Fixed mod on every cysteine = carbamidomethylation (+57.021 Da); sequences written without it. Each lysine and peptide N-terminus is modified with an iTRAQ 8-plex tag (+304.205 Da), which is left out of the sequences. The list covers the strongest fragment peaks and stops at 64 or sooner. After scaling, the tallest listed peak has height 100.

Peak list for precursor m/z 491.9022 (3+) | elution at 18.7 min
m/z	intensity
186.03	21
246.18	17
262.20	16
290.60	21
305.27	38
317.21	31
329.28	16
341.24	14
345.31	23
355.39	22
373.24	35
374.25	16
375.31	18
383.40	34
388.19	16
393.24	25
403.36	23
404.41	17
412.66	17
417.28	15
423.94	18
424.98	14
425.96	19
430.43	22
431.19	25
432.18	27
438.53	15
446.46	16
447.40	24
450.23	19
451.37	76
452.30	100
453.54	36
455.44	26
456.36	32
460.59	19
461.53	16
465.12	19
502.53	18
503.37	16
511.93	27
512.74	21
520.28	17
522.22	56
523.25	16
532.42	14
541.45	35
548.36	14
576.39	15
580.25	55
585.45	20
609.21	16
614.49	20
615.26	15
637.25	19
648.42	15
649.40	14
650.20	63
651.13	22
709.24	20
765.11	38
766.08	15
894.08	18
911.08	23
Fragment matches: 246.18: y2 | 383.40: y6++ | 393.24: y3 | 412.66: b4++ | 452.30: b1 | 511.93: y8++ | 522.22: y4 | 523.25: y4 M+1 | 541.45: b6++ | 580.25: b2 | 650.20: y5 or b8++ | 709.24: b3 | 765.11: y6 | 766.08: y6 M+1
Proposed sequence: FQEDQEM(ox)AR - 99%
PTMs: oxidation on M7; Elemental formula: C54[13C]7H96N17[15N]O22S; Calculated monoisotopic mass: 1472.6872 Da; Cleavages seen: 7 of 8; Precursor neutral mass: 1472.685 Da

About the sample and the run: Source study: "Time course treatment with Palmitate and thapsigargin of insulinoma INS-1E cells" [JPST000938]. This one is from Rattus rattus. The sample: material: INS-1E insulinoma cells; strain: INS-1E. Digestion: trypsin. The instrument in this experiment was LTQ Orbitrap Velos; ions were fragmented by CID. MS2 resolution: low (0.5 m/z tolerance).